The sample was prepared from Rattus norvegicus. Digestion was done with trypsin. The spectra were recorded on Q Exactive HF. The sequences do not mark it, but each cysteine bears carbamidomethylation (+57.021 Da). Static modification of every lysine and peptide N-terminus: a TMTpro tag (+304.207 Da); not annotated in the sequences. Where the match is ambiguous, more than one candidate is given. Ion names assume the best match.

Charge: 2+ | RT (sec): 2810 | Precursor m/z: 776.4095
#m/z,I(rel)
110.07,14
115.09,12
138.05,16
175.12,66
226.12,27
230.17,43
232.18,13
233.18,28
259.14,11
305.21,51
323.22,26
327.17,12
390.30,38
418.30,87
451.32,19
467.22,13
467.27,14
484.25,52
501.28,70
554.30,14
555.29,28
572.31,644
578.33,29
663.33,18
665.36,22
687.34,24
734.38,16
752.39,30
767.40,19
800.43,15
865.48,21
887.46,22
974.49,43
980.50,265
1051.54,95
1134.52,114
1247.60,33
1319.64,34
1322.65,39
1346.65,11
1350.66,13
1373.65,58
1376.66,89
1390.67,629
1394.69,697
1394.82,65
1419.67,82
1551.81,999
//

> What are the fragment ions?
| m/z | ion |
|---|---|
| 175.12 | y_1 |
| 259.14 | y_2-NH3 |
| 305.21 | cleaved tag |
| 327.17 | internal-PQT |
| 390.30 | a_1 |
| 418.30 | b_1 |
| 484.25 | y_4-NH3 |
| 501.28 | y_4 |
| 554.30 | y_5-H2O |
| 555.29 | y_5-NH3 |
| 572.31 | y_5 |
| 578.33 | b_2 |
| 665.36 | b_3 |
| 687.34 | y_6 |
| 734.38 | b_4-H2O |
| 752.39 | b_4 |
| 767.40 | prec-H2O^2 |
| 800.43 | y_7 |
| 865.48 | b_5 |
| 887.46 | y_8 |
| 974.49 | y_9 |
| 980.50 | b_6 |
| 1051.54 | b_7 |
| 1134.52 | y_10 |
| 1551.81 | prec |

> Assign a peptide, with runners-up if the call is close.
LCSSLDAPQTR
Match probability: 0.99

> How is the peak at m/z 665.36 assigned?
The peak at m/z 665.36 is the ion b_3, which here means the first 3 residues (LCS), charge 1+.

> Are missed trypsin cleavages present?
No site was missed.